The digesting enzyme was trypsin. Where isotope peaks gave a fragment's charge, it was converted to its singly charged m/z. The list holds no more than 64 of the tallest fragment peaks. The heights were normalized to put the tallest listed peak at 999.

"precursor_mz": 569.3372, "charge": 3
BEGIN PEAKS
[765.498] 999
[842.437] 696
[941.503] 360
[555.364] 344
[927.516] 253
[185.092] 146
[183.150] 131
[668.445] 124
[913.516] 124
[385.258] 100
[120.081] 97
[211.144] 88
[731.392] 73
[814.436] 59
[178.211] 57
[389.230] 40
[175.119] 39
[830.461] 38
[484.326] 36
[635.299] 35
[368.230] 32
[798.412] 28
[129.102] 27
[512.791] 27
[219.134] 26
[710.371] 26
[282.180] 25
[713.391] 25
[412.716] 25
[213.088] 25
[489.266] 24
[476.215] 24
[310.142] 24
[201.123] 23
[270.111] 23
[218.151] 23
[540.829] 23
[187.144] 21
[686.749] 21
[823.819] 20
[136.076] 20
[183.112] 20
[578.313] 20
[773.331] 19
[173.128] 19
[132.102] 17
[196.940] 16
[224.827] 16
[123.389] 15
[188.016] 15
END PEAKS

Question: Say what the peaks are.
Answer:
ion	m/z
y1 +R	175.119
y3 +PL	385.258
y4 +V	484.326
y5 +A	555.364
y6 +L	668.445
y7 +P	765.498
b6	713.391
b7 +E	842.437
b8 +V	941.503
y3-NH3	368.230
b7-H2O^2	412.716
a7	814.436
a8	913.516
internal-PL-CO	183.150
internal-PL	211.144
internal-PLA	282.180

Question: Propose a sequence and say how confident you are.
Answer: LLRDNTEVPLAVPLR [very high, 99%]

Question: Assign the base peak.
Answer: The peak at m/z 765.498 comes from y7, that is, the last 7 residues (PLAVPLR), charge 1+.

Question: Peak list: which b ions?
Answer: b6, b7 and b8.